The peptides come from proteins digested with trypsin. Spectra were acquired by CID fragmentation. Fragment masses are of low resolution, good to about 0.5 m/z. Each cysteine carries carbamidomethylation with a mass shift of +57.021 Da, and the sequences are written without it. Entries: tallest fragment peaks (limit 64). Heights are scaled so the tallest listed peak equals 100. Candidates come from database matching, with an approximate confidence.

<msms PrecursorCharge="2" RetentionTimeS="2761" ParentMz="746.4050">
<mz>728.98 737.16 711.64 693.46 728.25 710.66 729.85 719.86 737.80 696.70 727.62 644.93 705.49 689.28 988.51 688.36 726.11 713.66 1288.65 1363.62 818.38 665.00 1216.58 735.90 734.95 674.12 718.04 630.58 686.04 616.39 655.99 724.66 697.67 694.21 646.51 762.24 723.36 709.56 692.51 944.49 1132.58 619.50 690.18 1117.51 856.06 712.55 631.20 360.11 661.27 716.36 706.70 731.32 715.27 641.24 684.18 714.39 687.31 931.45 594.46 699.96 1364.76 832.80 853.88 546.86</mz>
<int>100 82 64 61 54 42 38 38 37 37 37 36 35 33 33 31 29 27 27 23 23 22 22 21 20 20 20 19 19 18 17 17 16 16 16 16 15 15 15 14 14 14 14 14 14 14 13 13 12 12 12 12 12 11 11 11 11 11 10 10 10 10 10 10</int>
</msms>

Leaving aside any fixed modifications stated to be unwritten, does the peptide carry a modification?
No, none to report.

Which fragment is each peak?
mz,ion
360.11,y4
689.28,y7 +ETV
818.38,y8 +E
931.45,y9 +I
988.51,y10 +G
1117.51,y11 +E
1216.58,y12 +V
1363.62,y13 +F
1132.58,b10
1288.65,b12 +GV
644.93,b12++
737.16,parent-H2O++
690.18,y7 iso1
1364.76,y13 iso1

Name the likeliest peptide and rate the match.
KFVEGIEETVGVGK (0.99)

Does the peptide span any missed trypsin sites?
1, C-terminal to K1.

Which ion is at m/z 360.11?
m/z 360.11 is y4: the last 4 residues (GVGK), charge 1+.